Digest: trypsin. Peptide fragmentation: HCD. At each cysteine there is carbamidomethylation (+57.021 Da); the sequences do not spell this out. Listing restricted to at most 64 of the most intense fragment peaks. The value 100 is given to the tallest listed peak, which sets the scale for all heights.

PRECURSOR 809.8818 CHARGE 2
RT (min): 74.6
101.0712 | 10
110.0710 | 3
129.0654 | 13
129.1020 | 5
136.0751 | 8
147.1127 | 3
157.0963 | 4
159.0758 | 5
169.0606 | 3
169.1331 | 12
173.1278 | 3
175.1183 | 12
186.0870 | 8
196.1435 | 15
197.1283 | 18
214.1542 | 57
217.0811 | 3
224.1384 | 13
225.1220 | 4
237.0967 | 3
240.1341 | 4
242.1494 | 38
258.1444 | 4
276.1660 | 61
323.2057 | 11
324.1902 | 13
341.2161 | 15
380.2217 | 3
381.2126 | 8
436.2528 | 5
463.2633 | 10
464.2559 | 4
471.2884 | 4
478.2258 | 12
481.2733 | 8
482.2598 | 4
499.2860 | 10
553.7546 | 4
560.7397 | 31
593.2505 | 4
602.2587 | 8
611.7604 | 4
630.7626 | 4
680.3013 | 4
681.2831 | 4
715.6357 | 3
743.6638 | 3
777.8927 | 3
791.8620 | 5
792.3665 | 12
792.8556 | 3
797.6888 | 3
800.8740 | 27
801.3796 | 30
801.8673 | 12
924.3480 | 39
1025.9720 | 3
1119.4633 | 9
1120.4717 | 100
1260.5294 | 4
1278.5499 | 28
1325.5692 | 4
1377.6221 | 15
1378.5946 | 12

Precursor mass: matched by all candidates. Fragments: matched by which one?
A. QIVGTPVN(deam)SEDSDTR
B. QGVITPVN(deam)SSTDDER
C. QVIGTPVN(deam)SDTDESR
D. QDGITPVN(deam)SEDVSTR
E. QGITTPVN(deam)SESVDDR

Option A. How many b and y ions does each candidate match? 11 for A, 6 for B, 7 for C, 2 for D and 2 for E.

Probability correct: 99%
Ion assignments: {"a1": 101.0712, "internal VG-CO": 129.1020, "internal VG": 157.0963, "internal GT": 159.0758, "internal PV-CO": 169.1331, "y1": 175.1183, "internal PV": 197.1283, "a2": 214.1542, "internal SE": 217.0811, "b2-H2O": 224.1384, "b2-NH3": 225.1220, "internal VGT-H2O": 240.1341, "b2": 242.1494, "internal VGT": 258.1444, "y2": 276.1660, "b3-H2O": 323.2057, "b3-NH3": 324.1902, "b3": 341.2161, "b4-NH3": 381.2126, "a5": 471.2884, "y4": 478.2258, "b5-H2O": 481.2733, "b5-NH3": 482.2598, "b5": 499.2860, "y10^2": 560.7397, "y5": 593.2505, "y11-H2O^2": 602.2587, "y12-H2O^2": 630.7626, "y13-H2O^2": 680.3013, "precursor-H2O^2": 800.8740, "precursor-H2O^2 iso1": 801.3796, "y8": 924.3480, "y10": 1120.4717, "y12-H2O": 1260.5294, "y12": 1278.5499}